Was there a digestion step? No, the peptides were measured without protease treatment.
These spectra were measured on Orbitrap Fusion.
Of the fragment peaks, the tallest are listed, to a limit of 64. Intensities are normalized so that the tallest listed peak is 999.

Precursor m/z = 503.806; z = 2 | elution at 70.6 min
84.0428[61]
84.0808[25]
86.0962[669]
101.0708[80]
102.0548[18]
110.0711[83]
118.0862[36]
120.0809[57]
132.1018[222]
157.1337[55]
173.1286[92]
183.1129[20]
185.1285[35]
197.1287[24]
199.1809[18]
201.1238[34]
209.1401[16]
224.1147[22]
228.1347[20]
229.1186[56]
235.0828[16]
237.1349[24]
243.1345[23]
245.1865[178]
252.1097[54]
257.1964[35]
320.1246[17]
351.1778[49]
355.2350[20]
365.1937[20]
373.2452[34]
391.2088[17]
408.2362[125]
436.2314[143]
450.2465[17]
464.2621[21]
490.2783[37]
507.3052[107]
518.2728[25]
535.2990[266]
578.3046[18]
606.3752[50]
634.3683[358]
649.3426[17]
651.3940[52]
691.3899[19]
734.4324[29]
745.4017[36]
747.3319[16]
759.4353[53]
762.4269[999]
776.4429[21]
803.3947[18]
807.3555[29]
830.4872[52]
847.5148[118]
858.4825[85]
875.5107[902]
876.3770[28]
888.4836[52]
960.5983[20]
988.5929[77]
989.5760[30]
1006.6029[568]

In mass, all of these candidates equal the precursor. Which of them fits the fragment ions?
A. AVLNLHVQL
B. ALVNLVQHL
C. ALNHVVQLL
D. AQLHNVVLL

It is C, ALNHVVQLL.

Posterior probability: 99%
Annotation:
762.4269	b7
875.5107	b8
86.0962	imm(L/I)
1006.6029	parent
634.3683	b6
535.2990	b5
132.1018	y1
245.1865	y2
436.2314	b4
408.2362	a4
847.5148	a8
507.3052	a5
858.4825	b8-17
110.0711	imm(H)
101.0708	imm(Q)
157.1337	a2
252.1097	int(NH)
606.3752	a6
351.1778	int(NHV)
745.4017	b7-17
185.1285	b2
373.2452	y3
734.4324	a7
518.2728	b5-17
237.1349	int(HV)
224.1147	int(NH-28)
464.2621	int(LNHV)
355.2350	y3-18
365.1937	int(LNH)
228.1347	int(LN)
450.2465	int(NHVV)
209.1401	int(HV-28)